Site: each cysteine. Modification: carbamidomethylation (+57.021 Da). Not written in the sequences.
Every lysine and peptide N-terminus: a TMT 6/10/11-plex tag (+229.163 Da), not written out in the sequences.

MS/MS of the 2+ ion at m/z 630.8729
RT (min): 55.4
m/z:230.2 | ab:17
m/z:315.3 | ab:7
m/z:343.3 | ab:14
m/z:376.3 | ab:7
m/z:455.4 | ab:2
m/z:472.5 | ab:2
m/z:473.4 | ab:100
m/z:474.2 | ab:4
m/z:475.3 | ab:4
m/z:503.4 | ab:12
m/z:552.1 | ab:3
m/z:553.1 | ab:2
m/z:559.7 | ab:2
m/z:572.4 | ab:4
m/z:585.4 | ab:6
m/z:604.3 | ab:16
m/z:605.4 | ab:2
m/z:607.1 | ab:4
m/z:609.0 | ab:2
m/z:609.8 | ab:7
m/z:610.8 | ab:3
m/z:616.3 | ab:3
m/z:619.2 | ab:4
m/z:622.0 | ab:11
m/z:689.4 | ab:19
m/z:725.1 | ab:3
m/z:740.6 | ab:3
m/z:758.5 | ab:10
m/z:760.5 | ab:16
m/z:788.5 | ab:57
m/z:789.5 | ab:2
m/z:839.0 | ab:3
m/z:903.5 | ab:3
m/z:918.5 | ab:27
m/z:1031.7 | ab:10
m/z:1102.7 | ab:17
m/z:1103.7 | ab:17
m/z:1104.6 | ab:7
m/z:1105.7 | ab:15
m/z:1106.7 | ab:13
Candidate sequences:
#1 LCEGVPK (almost certain)
Modifications: only the fixed ones
Chemical formula: C50[13C]8H99N11[15N]2O15S
Precursor error: -0.1 ppm
Share of listed intensity explained: 69%
Protein: TBC1 domain family member 2B (TBC1D2B, Q9UPU7)
Position in protein: 386-392
Taxon: Homo sapiens
Residues whose order the peaks leave open: E3-G4
Labelled peaks: 315.3 is a1 | 343.3 is b1 | 376.3 is y1 | 455.4 is y2-18 | 473.4 is y2 | 474.2 is y2 13C | 475.3 is a2 | 503.4 is b2 | 572.4 is y3 | 604.3 is a3 | 622.0 is parent-18^2 | 689.4 is b4 | 740.6 is y5-18 | 758.5 is y5 | 760.5 is a5 | 788.5 is b5 | 789.5 is b5 13C | 918.5 is y6

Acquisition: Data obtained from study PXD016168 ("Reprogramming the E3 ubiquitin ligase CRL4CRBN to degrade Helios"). The sample was prepared from Homo sapiens. The study develops small-molecule molecular glues that reprogram the CRL4-CRBN E3 ligase to degrade the Treg transcription factor Helios. Global proteomics in Jurkat cells treated with DMSO (triplicate) or 1 µM of compound ALV1 or ALV2 for 4 hours assesses degradation selectivity, with all conditions multiplexed in one TMT 11-plex pool analysed as 24 fractions. Experimental condition: run type: fraction series; strain: Jurkat; material: cells; health: T-cell acute lymphoblastic leukemia cell line; time: 4 hours; tmt channels: vehicle (DMSO) x3, ALV1 1 µM, ALV2 1 µM; fraction: 24. Proteins were subjected to digestion with trypsin. Fragmentation: CID; instrument: Orbitrap Fusion Lumos. Fragment masses are of low resolution, good to about 0.5 m/z.